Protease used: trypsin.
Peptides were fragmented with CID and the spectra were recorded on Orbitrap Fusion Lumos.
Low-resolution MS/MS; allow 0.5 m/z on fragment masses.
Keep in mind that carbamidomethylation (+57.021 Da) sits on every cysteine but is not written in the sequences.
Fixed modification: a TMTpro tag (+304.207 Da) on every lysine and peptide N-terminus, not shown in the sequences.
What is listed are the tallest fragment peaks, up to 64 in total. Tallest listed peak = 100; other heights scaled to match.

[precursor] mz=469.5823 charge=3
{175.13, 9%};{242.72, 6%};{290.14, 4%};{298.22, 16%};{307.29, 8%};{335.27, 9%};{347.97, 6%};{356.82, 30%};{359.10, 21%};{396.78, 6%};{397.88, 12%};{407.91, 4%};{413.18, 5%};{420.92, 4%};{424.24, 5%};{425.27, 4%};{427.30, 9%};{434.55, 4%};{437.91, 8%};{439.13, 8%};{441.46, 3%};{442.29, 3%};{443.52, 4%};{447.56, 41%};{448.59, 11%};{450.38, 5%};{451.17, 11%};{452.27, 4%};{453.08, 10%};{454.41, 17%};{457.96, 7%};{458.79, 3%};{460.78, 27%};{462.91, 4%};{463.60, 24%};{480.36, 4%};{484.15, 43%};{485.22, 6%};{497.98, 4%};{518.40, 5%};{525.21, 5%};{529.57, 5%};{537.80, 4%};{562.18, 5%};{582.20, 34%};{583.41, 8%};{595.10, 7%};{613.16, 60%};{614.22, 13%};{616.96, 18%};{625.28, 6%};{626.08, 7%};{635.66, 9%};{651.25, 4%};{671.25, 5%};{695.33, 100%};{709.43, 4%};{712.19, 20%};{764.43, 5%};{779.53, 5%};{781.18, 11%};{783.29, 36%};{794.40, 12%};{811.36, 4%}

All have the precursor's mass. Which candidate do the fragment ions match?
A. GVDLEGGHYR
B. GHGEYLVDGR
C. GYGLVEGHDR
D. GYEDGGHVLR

Pick C, GYGLVEGHDR.

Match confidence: very high, 99%
Annotated peaks:
175.13,y(1)+
290.14,y(2)+
484.15,y(4)+
613.16,y(5)+
307.29,y(5)++
712.19,y(6)+
356.82,y(6)++
413.18,y(7)++
525.21,b(2)+
582.20,b(3)+
695.33,b(4)+
794.40,b(5)+
397.88,b(5)++
616.96,b(9)++
298.22,y(5)-H2O++
463.60,p-H2O+++
485.22,y(4)+ M+1
614.22,y(5)+ M+1